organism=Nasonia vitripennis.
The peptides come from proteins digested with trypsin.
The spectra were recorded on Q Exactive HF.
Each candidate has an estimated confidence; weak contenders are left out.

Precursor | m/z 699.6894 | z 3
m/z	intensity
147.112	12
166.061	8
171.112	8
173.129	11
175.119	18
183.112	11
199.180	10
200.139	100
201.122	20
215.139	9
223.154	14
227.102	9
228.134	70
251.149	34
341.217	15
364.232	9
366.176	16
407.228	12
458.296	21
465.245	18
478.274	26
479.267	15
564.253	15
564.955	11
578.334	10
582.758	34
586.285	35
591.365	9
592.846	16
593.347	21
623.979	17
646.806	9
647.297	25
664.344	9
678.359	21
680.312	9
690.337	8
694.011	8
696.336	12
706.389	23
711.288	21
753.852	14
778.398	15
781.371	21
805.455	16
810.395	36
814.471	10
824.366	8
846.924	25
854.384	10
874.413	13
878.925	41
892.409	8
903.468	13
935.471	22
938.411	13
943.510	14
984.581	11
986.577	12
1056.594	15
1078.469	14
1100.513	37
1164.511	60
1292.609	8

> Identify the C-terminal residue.
R, arginine.

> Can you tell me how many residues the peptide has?
Its length is 17 residues.

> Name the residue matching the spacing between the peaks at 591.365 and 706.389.
The interval measures 115.024 and matches aspartate (D), residue mass 115.027.

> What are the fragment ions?
200.139: a2, 228.134: b2, 1164.511: y9, 878.925: y14^2, 1100.513: y9-64, 810.395: y13^2, 586.285: y14^3, 251.149: int IH, 582.758: y9^2, 478.274: b4, 846.924: y14-64^2, 706.389: b6, 935.471: y15^2, 711.288: y5, 678.359: prec-64^3, 175.119: y1, 465.245: int HLDV, 623.979: y15^3, 805.455: b7, 366.176: int HLD, 778.398: y13-64^2, 341.217: b3, 564.253: y4, 753.852: y12^2, 223.154: int IH-28, 938.411: y7, 874.413: y7-64, 903.468: y15-64^2, 696.336: y11^2, 227.102: int PE, 664.344: y11-64^2, 646.806: y10^2, 364.232: int IIH, 591.365: b5, 824.366: y6, 694.011: prec-17^3, 1292.609: y10

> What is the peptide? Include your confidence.
1) NIIHLDVKPENIM[Oxidation]C[Carbamidomethyl]QTR - 0.99